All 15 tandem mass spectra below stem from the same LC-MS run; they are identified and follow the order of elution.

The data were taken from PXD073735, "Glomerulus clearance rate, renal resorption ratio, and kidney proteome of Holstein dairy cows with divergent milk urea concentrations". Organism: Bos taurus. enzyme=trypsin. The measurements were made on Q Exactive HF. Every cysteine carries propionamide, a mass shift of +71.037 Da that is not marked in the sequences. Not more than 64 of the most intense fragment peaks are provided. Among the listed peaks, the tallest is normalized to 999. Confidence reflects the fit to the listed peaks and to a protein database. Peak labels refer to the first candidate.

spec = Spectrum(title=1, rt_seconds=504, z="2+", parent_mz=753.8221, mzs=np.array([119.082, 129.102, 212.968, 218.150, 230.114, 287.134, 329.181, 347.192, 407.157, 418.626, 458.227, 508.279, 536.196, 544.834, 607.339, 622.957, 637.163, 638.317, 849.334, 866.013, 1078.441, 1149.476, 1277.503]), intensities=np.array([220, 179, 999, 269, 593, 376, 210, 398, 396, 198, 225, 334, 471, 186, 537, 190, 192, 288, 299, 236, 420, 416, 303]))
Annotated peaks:
849.334,y8
1078.441,y10
1149.476,y11
230.114,b2
287.134,b3
Best match: TQGAATQGEDSDGNR (prob. 90%)
Modifications: none
Calculated mass: 1505.6342 Da
Bond coverage: 5 of 14
From protein: Zinc finger protein 277 (ZNF277, F6Q3F4)
Species: Bos taurus

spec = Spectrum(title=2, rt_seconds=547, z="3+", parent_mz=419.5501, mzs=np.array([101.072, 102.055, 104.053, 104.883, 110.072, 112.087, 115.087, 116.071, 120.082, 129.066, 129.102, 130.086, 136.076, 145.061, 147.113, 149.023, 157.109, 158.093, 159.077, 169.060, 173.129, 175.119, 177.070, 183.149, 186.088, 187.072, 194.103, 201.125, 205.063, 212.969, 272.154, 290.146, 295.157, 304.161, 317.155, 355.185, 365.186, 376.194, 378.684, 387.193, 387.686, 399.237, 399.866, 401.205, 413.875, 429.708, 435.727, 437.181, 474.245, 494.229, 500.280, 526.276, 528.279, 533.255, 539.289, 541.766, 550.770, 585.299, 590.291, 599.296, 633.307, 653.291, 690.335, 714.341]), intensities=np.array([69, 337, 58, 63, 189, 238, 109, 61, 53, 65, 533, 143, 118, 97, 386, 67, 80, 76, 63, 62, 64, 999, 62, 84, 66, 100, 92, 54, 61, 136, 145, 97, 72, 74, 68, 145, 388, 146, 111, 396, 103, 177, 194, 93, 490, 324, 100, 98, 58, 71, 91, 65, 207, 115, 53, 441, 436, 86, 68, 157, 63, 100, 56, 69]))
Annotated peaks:
175.119,y1
290.146,y2
194.103,y3++
272.154,y4++
365.186,y6++
429.708,y7++
494.229,y8++
550.770,y9++
399.237,b3
528.279,b4
585.299,b5
714.341,b6
435.727,b7++
541.766,b9++
157.109,y1-H2O
158.093,y1-NH3
526.276,y4-NH3
533.255,b9-NH3++
500.280,a4
413.875,precursor-NH3+++
159.077,int(EG-CO)
169.060,int(EG-H2O)
187.072,int(EG)
102.055,imm E
112.087,imm R-NH3
Best match: RIEEGERPDR (prob. 99%)
Modifications: none
Calculated mass: 1255.6269 Da
Bond coverage: 9 of 9
From protein: Putative helicase MOV-10 (MOV10, Q0V8H6)
Species: Bos taurus

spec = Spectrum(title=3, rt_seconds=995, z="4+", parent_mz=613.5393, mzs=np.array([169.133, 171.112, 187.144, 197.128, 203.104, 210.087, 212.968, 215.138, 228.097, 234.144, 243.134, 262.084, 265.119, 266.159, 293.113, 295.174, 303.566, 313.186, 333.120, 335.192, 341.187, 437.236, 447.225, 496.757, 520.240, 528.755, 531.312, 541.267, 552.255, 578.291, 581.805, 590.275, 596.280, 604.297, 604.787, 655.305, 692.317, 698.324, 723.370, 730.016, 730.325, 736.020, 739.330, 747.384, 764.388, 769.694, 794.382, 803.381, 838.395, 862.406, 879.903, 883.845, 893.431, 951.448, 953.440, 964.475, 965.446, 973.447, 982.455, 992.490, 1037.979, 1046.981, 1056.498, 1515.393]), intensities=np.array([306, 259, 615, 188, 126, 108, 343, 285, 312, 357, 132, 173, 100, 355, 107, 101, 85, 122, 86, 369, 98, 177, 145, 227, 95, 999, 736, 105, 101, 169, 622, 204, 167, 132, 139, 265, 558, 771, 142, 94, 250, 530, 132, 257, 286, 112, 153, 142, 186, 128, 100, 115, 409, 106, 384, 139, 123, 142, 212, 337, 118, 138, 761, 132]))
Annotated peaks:
234.144,y2
335.192,y3
531.312,y5
266.159,y5++
747.384,y7
862.406,y8
739.330,y13++
803.381,y14++
982.455,y17++
655.305,y17+++
1046.981,y18++
698.324,y18+++
736.020,y19+++
769.694,y20+++
552.255,b10++
973.447,y9-H2O
730.325,y13-H2O++
794.382,y14-H2O++
1037.979,y18-H2O++
228.097,b3-H2O
341.187,b4-H2O
Best match: GSTIETEQKEDKNEDSEPVTSK (prob. 99%)
Modifications: none
Calculated mass: 2450.1296 Da
Bond coverage: 12 of 21
From protein: Protein enabled homolog (ENAH, F1N214)
Species: Bos taurus

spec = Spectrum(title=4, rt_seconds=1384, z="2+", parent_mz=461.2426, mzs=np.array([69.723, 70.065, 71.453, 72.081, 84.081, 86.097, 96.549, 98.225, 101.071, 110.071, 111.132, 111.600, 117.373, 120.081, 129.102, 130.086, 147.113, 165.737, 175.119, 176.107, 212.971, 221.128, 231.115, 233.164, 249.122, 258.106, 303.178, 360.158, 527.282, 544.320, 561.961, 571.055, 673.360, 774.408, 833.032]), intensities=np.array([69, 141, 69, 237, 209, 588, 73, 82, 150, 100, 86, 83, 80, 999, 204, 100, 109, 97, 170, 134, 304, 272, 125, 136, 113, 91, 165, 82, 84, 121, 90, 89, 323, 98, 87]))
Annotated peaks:
175.119,y1
303.178,y2
544.320,y4
673.360,y5
774.408,y6
249.122,b2
231.115,b2-H2O
360.158,b3-H2O
221.128,a2
258.106,int(EQ)
86.097,imm L/I
101.071,imm Q
120.081,imm F
Best match: FTEQLQR (prob. 95%)
Modifications: none
Calculated mass: 920.4716 Da
Bond coverage: 5 of 6
From protein: Pseudouridylate synthase RPUSD4, mitochondrial (RPUSD4, Q5E9Z1)
Species: Bos taurus

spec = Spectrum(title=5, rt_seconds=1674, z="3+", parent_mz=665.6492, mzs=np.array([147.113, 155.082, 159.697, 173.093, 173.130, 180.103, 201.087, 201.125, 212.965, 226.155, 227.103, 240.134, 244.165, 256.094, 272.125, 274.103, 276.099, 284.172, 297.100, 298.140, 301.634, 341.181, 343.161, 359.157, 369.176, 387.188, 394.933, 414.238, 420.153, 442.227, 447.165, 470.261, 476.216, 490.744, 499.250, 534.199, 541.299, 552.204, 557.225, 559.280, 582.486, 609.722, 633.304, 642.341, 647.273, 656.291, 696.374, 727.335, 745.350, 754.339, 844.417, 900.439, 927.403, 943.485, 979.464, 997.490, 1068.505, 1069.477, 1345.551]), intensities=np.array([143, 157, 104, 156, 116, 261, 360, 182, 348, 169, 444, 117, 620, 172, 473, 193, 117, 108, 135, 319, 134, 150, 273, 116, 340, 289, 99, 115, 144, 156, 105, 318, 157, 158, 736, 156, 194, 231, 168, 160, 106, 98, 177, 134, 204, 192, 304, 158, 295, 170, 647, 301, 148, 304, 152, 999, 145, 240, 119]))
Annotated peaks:
147.113,y1
244.165,y2
470.261,y4
541.299,y5
642.341,y6
900.439,y9
997.490,y10
499.250,y10++
201.087,b2
272.125,b3
343.161,b4
442.227,b5
927.403,b10
226.155,y2-H2O
490.744,y10-NH3++
173.093,a2
298.140,int(PEA)
359.157,int(VSGD)
Best match: AEAAVSGDPEAPGSNTAPEPK (prob. 99%)
Modifications: none
Calculated mass: 1993.9229 Da
Bond coverage: 12 of 20
From protein: UBX domain-containing protein 6 (UBXN6, Q2KIJ6)
Species: Bos taurus

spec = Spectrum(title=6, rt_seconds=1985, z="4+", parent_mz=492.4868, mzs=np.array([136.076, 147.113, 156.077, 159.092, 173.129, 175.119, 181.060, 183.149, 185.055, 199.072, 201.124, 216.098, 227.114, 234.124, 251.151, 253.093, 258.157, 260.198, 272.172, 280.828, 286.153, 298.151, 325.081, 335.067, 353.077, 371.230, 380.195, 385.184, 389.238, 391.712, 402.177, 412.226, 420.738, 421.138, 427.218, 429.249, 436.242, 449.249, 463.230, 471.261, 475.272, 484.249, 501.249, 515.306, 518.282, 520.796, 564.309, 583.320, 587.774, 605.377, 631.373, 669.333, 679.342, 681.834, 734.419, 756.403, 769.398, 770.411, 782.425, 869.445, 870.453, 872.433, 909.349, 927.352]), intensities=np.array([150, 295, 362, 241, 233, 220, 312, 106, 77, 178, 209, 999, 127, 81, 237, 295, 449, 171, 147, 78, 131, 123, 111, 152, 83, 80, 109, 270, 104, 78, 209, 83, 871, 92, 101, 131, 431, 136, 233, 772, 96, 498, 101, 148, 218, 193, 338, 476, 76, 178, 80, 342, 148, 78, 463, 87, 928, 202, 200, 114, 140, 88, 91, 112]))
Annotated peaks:
175.119,y1
272.172,y2
515.306,y4
258.157,y4++
420.738,y7++
280.828,y7+++
471.261,y8++
520.796,y9++
564.309,y10++
679.342,y12++
253.093,b2
463.230,b4
927.352,b8
412.226,y7-NH3++
909.349,b8-H2O
427.218,int(TPID)
Best match: DHPLM[+15.9949]DDSVTPIDSRPR (prob. 99%)
Modifications: oxidation on M5
Calculated mass: 1965.9214 Da
Bond coverage: 10 of 16
From protein: Semaphorin-4D (SEMA4D, A0A3Q1LQU8)
Species: Bos taurus

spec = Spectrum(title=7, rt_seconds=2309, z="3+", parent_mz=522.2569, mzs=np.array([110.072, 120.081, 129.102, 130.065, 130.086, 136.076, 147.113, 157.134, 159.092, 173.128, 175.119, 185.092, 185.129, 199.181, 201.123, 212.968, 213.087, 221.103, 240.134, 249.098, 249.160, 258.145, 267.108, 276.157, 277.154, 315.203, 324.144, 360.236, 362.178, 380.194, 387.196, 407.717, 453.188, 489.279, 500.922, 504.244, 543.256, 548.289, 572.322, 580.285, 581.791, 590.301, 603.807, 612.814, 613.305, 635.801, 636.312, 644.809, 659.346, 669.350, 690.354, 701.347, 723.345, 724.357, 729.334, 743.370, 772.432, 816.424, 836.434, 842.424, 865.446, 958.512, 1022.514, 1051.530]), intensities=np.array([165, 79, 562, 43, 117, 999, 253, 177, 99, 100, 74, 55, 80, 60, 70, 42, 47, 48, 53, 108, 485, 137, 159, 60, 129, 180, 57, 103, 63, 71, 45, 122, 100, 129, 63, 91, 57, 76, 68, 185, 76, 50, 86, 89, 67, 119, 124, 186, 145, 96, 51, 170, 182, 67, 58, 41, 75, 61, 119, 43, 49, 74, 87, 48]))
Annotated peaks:
147.113,y1
360.236,y3
489.279,y4
636.312,y5
723.345,y6
362.178,y6++
836.434,y7
1022.514,y8
580.285,y9++
387.196,y9+++
644.809,y10++
701.347,y11++
277.154,b2
543.256,b4
729.334,b5
842.424,b6
129.102,y1-H2O
130.086,y1-NH3
659.346,y6-CH4SO
772.432,y7-CH4SO
958.512,y8-CH4SO
548.289,y9-CH4SO++
612.814,y10-CH4SO++
635.801,y10-H2O++
669.350,y11-CH4SO++
249.160,a2
500.922,precursor-CH4SO+++
173.128,int(LS-CO)
201.123,int(LS)
249.098,int(EH-H2O)
267.108,int(EH)
324.144,int(HW)
380.194,int(LEH)
453.188,int(EHW)
110.072,imm H
136.076,imm Y
159.092,imm W
Best match: YLEHWLSM[+15.9949]EGRK (prob. 99%)
Modifications: oxidation on M8
Calculated mass: 1563.7504 Da
Bond coverage: 10 of 11
From protein: Phosphoenolpyruvate carboxykinase [GTP], mitochondrial (PCK2, F1MDS3)
Species: Bos taurus

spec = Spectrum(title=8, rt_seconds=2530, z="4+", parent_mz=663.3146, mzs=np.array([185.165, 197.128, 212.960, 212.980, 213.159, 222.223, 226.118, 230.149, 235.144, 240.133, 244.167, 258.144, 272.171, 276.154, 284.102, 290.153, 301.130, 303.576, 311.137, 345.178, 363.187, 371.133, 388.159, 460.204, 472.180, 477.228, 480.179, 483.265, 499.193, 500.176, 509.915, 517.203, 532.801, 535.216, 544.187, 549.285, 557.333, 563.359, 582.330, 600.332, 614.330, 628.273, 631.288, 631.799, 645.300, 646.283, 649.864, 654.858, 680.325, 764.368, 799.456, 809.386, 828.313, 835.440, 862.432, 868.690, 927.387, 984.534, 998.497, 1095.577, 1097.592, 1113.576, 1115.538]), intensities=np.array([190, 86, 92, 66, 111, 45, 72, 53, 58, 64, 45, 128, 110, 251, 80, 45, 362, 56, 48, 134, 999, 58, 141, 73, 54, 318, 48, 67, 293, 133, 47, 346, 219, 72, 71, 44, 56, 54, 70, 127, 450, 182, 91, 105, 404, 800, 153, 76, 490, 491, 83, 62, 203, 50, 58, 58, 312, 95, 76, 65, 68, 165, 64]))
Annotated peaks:
276.154,y2
363.187,y3
631.799,y12++
680.325,y13++
764.368,y15++
509.915,y15+++
862.432,y17++
828.313,b7
927.387,b8
258.144,y2-H2O
345.178,y3-H2O
226.118,int(PAG)
240.133,int(APA)
544.187,int(PDTDD)
Best match: FHPDTDDVPVPAPAGDQKDVDASEK (prob. 90%)
Modifications: none
Calculated mass: 2649.2195 Da
Bond coverage: 7 of 24
From protein: Nucleobindin-1 (NUCB1, Q0P569)
Species: Bos taurus
Probably co-isolated: VIEGQLEPALEK (2+, m/z 663.37): b2 213.159, y5 557.333, y7 799.456, y9 984.534, y10 1113.576

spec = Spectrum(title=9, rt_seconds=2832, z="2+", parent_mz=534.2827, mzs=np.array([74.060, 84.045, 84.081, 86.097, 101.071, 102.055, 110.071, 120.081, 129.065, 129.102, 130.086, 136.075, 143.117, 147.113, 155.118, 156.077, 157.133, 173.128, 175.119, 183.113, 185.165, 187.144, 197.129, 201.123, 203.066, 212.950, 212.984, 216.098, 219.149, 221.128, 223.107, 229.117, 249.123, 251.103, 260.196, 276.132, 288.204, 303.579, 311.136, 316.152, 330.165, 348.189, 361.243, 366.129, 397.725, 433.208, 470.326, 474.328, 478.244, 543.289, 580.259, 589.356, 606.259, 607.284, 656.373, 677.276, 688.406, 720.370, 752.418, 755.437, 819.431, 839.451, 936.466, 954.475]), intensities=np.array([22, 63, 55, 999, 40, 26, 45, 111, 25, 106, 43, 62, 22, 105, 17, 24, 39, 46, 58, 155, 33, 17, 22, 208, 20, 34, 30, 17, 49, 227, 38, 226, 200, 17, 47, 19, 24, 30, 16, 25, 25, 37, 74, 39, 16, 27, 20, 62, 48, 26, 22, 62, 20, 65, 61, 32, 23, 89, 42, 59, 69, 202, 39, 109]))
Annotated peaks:
147.113,y1
260.196,y2
361.243,y3
474.328,y4
589.356,y5
752.418,y6
839.451,y7
954.475,y8
229.117,b2
316.152,b3
129.102,y1-H2O
130.086,y1-NH3
936.466,y8-H2O
201.123,a2
203.066,int(DS)
223.107,int(SY-CO)
251.103,int(SY)
330.165,int(DLT)
366.129,int(DSY)
74.060,imm T
84.081,imm K-NH3
86.097,imm L/I
136.075,imm Y
Best match: LDSYDLTIK (prob. 99%)
Modifications: none
Calculated mass: 1066.5546 Da
Bond coverage: 8 of 8
From protein: Protocadherin 1 (PCDH1, A0AAA9SN71)
Species: Bos taurus
Probably co-isolated: TFVLEVM[+15.9949]GR (2+, m/z 534.28): y1 175.119, b2 249.123, b3 348.189, y4 478.244, y5 607.284, y6 720.370

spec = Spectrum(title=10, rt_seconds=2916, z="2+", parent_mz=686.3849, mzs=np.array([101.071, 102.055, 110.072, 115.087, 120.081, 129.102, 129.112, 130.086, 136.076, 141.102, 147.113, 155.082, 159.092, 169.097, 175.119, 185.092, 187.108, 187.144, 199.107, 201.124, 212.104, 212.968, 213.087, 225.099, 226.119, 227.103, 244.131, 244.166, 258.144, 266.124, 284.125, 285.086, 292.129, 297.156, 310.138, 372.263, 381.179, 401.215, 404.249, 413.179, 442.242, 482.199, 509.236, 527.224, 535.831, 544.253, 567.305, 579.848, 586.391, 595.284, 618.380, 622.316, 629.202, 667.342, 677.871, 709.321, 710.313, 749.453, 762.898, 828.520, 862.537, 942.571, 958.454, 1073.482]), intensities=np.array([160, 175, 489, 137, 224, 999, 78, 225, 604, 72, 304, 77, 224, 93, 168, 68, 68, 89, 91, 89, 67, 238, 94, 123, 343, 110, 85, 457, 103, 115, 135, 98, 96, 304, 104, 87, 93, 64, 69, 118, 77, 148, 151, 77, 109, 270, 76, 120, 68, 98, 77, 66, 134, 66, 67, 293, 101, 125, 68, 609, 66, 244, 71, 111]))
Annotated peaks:
147.113,y1
404.249,y4
618.380,y6
828.520,y8
942.571,y9
535.831,y10++
544.253,b4
129.102,y1-H2O
130.086,y1-NH3
413.179,b3-NH3
527.224,b4-NH3
677.871,precursor-NH3++
258.144,int(ASV)
159.092,imm W
Best match: WDKNPLTLASVK (prob. 99%)
Modifications: none
Calculated mass: 1370.7558 Da
Bond coverage: 6 of 11
From protein: PGM2 protein (PGM2, A6QQ11)
Species: Bos taurus

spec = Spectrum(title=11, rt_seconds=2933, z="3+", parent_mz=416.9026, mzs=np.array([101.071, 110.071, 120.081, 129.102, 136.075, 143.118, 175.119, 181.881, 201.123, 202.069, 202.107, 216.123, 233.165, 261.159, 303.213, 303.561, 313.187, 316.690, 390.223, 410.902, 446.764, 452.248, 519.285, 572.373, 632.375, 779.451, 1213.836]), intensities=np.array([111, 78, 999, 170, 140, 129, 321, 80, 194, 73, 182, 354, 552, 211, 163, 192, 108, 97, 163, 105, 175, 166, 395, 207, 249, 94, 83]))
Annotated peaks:
175.119,y1
303.213,y2
519.285,y4
632.375,y5
316.690,y5++
779.451,y6
390.223,y6++
446.764,y7++
452.248,b4-H2O
101.071,a1
410.902,precursor-H2O+++
201.123,int(LS)
233.165,int(LF-CO)
261.159,int(LF)
120.081,imm F
Best match: QDILFLSEKR (prob. 99%)
Modifications: none
Calculated mass: 1247.6874 Da
Bond coverage: 6 of 9
From protein: Membrane cofactor protein (CD46, A0A3Q1M3Z1)
Species: Bos taurus

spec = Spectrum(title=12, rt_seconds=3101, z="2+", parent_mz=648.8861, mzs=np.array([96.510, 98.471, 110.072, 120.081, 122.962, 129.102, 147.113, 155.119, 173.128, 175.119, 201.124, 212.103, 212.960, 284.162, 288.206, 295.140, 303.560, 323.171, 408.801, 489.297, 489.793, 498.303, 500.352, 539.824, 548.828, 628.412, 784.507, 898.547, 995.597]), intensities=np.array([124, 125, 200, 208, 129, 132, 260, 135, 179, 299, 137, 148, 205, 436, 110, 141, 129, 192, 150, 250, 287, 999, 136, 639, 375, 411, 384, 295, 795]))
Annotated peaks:
175.119,y1
288.206,y2
500.352,y4
628.412,y5
784.507,y7
898.547,y8
995.597,y9
498.303,y9++
548.828,y10++
201.124,b2
489.793,y9-NH3++
539.824,y10-H2O++
284.162,b3-H2O
173.128,a2
212.103,int(PN)
Best match: LSTPNGVQVILR (prob. 99%)
Modifications: none
Calculated mass: 1295.7561 Da
Bond coverage: 8 of 11

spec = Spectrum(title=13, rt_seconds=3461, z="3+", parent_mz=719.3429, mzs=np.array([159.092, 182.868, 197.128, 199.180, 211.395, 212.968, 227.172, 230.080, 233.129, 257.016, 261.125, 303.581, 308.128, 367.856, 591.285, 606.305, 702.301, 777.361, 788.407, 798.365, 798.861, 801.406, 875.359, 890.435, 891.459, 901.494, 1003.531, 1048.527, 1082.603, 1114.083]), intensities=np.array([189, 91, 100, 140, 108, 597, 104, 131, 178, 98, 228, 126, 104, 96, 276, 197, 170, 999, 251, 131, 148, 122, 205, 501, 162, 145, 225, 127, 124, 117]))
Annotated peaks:
591.285,y5
777.361,y6
890.435,y7
1003.531,y8
261.125,b2
197.128,b2-CH4SO
875.359,b8-H2O
233.129,a2
199.180,int(LI-CO)
227.172,int(LI)
159.092,imm W
Best match: M[+15.9949]LNSNTESPYLIWNNSTR (prob. 90%)
Modifications: oxidation on M1
Calculated mass: 2155.0004 Da
Bond coverage: 5 of 17
From protein: DnaJ heat shock protein family (Hsp40) member C13 (DNAJC13, A0AAA9SZH0)
Species: Bos taurus

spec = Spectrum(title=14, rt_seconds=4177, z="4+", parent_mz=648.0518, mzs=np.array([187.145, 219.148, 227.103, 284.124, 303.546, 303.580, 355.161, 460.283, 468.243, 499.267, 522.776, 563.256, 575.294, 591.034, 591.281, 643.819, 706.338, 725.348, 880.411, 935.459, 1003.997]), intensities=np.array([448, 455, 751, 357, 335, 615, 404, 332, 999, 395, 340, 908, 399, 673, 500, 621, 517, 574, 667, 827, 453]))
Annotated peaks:
563.256,y5
935.459,y8
468.243,y8++
575.294,y10++
643.819,y11++
725.348,y12++
880.411,y14++
227.103,int(PE)
284.124,int(GPE)
355.161,int(PEQ)
Best match: DGGPEQFVFYYHVDPFKPM[+15.9949]SGR (prob. 90%)
Modifications: oxidation on M19
Calculated mass: 2588.1794 Da
Bond coverage: 6 of 21
From protein: Myelin protein zero-like protein 2 (MPZL2, Q5EAB0)
Species: Bos taurus

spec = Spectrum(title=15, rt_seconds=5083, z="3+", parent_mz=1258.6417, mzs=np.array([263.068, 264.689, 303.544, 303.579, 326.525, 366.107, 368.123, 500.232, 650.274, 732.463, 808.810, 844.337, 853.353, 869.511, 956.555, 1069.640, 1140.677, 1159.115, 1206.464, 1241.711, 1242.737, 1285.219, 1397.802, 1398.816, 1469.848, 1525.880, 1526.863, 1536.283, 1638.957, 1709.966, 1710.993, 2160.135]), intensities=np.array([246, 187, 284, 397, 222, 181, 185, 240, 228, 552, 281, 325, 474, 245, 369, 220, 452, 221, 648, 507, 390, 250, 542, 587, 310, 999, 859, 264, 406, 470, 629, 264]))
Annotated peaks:
732.463,y6
869.511,y7
956.555,y8
1069.640,y9
1140.677,y10
1241.711,y11
1397.802,y13
1525.880,y15
1638.957,y16
1709.966,y17
263.068,b2
1206.464,b14
500.232,int(PTTEA)
1398.816,y13 isotope
Best match: M[+15.9949]DGASGGLGSGDNAPTTEALFVALGAGVTALSHPLLYVK (prob. 90%)
Modifications: oxidation on M1
Calculated mass: 3772.8982 Da
Bond coverage: 12 of 38
From protein: Mitochondrial carrier homolog 1 (MTCH1, A7YY65)
Species: Bos taurus